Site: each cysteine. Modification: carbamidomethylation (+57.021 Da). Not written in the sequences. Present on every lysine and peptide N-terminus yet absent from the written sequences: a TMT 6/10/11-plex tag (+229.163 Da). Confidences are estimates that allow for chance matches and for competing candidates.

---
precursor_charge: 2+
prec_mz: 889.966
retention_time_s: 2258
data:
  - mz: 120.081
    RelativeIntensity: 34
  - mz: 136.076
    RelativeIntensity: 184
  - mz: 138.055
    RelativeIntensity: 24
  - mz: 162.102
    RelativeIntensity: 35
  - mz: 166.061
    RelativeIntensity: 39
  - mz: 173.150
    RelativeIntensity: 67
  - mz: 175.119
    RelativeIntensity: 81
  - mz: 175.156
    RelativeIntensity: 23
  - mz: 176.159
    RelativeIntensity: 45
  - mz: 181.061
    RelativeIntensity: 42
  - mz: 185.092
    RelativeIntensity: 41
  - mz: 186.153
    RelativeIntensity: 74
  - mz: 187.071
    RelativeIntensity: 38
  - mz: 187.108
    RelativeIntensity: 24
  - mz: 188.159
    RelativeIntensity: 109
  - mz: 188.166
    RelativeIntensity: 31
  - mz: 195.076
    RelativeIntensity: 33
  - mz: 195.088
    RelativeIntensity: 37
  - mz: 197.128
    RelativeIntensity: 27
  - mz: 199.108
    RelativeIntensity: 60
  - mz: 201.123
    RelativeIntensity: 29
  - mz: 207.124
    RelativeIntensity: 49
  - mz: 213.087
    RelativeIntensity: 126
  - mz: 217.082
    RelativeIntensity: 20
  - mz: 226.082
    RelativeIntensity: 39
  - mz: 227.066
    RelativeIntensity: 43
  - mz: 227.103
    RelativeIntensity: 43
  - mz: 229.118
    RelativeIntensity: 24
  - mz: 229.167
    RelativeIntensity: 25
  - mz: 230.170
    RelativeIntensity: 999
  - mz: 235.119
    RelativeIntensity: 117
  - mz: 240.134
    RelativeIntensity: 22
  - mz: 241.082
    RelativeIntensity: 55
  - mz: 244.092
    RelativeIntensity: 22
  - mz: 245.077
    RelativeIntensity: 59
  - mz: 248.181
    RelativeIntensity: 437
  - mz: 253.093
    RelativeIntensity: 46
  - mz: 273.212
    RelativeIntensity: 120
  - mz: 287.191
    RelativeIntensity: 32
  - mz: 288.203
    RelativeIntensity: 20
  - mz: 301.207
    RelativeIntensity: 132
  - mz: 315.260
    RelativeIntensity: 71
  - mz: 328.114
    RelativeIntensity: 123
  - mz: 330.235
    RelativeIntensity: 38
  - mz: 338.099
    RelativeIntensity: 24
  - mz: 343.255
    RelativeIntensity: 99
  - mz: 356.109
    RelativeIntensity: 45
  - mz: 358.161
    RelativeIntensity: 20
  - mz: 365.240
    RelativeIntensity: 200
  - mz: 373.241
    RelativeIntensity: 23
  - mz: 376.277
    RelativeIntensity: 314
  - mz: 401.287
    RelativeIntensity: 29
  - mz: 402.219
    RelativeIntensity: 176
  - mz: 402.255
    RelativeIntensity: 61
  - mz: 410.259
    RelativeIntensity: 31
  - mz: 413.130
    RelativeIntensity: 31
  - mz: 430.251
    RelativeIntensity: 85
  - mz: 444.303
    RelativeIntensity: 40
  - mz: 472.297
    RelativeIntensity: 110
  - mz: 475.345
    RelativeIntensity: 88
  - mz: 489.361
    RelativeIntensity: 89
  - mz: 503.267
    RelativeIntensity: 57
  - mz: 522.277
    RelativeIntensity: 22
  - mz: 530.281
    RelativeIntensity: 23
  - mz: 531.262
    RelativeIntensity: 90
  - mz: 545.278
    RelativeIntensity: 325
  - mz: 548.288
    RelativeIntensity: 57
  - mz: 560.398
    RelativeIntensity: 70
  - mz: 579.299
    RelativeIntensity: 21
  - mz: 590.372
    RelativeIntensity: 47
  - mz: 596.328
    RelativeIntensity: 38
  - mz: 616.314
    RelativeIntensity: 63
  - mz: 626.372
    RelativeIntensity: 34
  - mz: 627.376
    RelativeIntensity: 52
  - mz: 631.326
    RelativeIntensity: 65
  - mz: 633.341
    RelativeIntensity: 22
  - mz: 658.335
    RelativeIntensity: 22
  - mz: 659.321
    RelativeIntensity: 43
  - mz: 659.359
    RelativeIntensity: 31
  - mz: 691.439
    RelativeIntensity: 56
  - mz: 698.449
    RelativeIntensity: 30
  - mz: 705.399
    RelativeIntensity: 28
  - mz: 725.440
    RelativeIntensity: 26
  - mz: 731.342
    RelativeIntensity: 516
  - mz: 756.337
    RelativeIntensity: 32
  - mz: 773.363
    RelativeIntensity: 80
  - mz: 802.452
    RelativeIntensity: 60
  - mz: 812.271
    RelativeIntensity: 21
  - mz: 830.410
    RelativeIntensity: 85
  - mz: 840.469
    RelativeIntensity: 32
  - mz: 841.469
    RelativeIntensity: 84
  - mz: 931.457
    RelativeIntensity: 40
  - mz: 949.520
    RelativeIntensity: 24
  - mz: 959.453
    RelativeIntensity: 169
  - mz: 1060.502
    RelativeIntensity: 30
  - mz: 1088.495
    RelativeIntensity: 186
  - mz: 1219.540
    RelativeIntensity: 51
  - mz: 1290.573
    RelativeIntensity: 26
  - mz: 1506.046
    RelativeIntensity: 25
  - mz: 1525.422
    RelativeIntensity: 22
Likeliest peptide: AEDADVEEMALK
Match probability: 99%
Modified residues: only the fixed ones
Calculated mass: 1777.9174 Da
Explained intensity: 44%
Bonds covered: 11 of 11
Source protein: O-phosphoseryl-tRNA(Sec) selenium transferase (Sepsecs, A6IJH3)
Location: 479-490
Interpreted peaks: 230.170 is intact tag, 273.212 is a1, 301.207 is b1, 358.161 is int VEE, 376.277 is y1, 402.255 is a2, 430.251 is b2, 489.361 is y2, 545.278 is b3, 560.398 is y3, 616.314 is b4, 691.439 is y4, 731.342 is b5, 830.410 is b6, 931.457 is a7, 949.520 is y6, 959.453 is b7, 1060.502 is a8, 1088.495 is b8, 1219.540 is b9, 1290.573 is b10

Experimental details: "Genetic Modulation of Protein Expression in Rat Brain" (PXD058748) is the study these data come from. Source species: Rattus norvegicus. Recorded for this sample: material: whole brain. The proteins underwent trypsin digestion. Which instrument and fragmentation? Orbitrap Fusion and HCD.